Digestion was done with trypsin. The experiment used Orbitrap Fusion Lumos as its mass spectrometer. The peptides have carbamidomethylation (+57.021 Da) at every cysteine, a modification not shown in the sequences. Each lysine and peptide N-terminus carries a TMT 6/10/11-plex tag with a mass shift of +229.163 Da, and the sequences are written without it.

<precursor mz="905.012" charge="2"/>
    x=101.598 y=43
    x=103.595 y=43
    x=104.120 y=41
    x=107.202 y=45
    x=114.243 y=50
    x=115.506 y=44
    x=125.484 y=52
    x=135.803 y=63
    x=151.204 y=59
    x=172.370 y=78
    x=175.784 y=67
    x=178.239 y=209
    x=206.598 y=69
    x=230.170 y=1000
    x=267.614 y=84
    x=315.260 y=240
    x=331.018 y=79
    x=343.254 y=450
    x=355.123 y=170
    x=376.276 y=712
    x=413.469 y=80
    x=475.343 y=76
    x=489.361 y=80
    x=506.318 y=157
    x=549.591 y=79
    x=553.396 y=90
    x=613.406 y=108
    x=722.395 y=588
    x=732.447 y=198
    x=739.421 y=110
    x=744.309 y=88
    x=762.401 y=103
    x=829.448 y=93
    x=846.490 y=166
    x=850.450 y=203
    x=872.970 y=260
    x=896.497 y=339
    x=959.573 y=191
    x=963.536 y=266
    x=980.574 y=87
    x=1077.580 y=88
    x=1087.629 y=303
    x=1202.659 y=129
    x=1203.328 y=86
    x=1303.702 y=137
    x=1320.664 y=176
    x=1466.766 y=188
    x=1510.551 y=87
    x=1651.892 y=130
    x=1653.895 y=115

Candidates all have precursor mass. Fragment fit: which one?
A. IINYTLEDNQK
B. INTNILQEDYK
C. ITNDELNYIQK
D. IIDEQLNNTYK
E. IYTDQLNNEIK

The answer is IYTDQLNNEIK, option E. Ion types: b and y; matched: 3 for A, 3 for B, 3 for C, 3 for D and 16 for E.

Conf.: near certain, 99%
Identified fragments:
- intact tag, 230.170
- a1, 315.260
- b1, 343.254
- y1, 376.276
- y2, 489.361
- b2, 506.318
- b4, 722.395
- y4, 732.447
- y5, 846.490
- b5, 850.450
- p-NH3²⁺, 896.497
- y6, 959.573
- b6, 963.536
- b7, 1077.580
- y7, 1087.629
- y8, 1202.659
- y9, 1303.702
- b9, 1320.664
- y10, 1466.766